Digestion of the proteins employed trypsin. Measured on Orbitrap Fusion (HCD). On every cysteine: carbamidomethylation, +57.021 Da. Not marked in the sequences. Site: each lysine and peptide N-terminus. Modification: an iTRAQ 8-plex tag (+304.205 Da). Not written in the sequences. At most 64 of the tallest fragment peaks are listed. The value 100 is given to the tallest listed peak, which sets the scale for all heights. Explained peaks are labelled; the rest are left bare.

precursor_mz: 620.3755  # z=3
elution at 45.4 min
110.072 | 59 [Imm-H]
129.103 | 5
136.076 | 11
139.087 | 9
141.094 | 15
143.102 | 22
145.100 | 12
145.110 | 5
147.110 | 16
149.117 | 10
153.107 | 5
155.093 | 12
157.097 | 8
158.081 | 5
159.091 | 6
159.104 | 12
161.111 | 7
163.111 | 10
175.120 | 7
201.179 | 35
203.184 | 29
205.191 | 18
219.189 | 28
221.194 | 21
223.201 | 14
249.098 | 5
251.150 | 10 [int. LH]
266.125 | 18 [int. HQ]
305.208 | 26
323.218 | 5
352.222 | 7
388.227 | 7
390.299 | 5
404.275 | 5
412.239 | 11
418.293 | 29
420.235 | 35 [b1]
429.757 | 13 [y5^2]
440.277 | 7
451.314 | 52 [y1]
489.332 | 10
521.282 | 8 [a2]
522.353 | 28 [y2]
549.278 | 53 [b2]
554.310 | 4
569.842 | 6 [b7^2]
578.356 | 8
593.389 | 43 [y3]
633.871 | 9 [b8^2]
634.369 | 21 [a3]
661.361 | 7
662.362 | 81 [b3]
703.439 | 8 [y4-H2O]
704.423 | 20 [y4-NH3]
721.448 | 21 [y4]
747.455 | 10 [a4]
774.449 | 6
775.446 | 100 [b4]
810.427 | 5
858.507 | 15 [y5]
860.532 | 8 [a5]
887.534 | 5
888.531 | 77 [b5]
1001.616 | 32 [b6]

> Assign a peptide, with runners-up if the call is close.
DEILLLHQAAK
Chance of being right: 99%

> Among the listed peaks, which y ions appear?
y1, y2, y3, y4 and y5.

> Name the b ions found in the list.
b1, b2, b3, b4, b5, b6, b7 and b8.